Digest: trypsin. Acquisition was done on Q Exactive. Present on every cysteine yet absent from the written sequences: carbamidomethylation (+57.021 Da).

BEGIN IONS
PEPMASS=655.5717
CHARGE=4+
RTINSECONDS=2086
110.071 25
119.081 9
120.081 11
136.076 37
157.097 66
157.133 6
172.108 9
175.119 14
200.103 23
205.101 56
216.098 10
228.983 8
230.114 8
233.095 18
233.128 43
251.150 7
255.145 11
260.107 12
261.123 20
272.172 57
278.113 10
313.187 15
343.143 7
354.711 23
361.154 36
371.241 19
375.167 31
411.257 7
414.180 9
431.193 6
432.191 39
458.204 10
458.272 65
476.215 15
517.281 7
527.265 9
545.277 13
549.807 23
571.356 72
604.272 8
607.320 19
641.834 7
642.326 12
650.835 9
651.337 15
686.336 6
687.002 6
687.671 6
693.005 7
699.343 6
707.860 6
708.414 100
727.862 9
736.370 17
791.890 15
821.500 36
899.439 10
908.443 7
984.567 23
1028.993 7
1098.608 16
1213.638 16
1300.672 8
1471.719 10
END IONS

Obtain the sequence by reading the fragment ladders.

From precursor m/z 655.5717 and charge 4+, the neutral mass comes to 2618.258 Da.

For the y series, read from the C-terminus and start from water plus a proton (19.018):
y1 175.119: +156.101 = R
y2 272.172: +97.053 = P
y3 371.241: +99.069 = V
y4 458.272: +87.031 = S
y5 571.356: +113.084 = L/I
y6 708.414: +137.058 = H
y7 821.500: +113.086 = L/I
y8 984.567: +163.067 = Y
y9 1098.608: +114.041 = N
y10 1213.638: +115.030 = maybe D
y11 1300.672: +87.034 = S
y13 1471.719: +171.047 = a gap that fits G + N (order open)
Mass difference, last y ion to MH+: 1147.55 = a gap that this step does not resolve

b-ion ladder, read starting at the N-terminus, from a single proton (1.007):
b2 233.095: +232.088 = a gap that fits M + T (order open)
b3 361.154: +128.059 = Q
b4 432.191: +71.037 = A
b5 545.277: +113.086 = L/I
b6 642.326: +97.049 = P

Joining the ladders at b 642.326 and y 1471.719: 506.23 = a gap that this step does not resolve

So far the sequence reads (232.088 Da)QALP(506.23 Da)(171.047 Da)S(115.030 Da)NYLHLSVPR, with masses in place of the unread parts. Leu and Ile weigh the same, so both are written L.

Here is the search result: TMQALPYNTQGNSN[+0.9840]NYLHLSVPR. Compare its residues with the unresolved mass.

The gap of 232.088 is TM, calculated 232.088.
The gap of 506.23 is YNTQ, calculated 506.213.
The gap of 171.047 is GN, calculated 171.064.
The gap of 115.030 is N[+0.9840], calculated 115.027.
The whole peptide comes to 2618.255 Da, against 2618.258 measured.

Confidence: firm
Labelled peaks: 175.119 y1; 272.172 y2; 371.241 y3; 458.272 y4; 571.356 y5; 708.414 y6; 354.711 y6 2+; 821.500 y7; 411.257 y7 2+; 984.567 y8; 1098.608 y9; 549.807 y9 2+; 1213.638 y10; 607.320 y10 2+; 1300.672 y11; 650.835 y11 2+; 707.860 y12 2+; 1471.719 y13; 736.370 y13 2+; 233.095 b2; 361.154 b3; 432.191 b4; 545.277 b5; 642.326 b6; 255.145 y2-NH3; 641.834 y11-H2O 2+; 699.343 y12-NH3 2+; 727.862 y13-NH3 2+; 791.890 y14-NH3 2+; 899.439 y16-NH3 2+; 1028.993 y18-H2O 2+; 343.143 b3-H2O; 414.180 b4-H2O; 527.265 b5-H2O; 205.101 a2; 517.281 a5; 172.108 int. QA-CO; 200.103 int. QA; 216.098 int. NT; 230.114 int. TQ; 233.128 int. PY-CO; 251.150 int. LH; 260.107 int. MQ; 261.123 int. PY; 278.113 int. YN; 313.187 int. QAL; 375.167 int. PYN; 476.215 int. PYNT; 604.272 int. PYNTQ; 110.071 imm. H; 136.076 imm. Y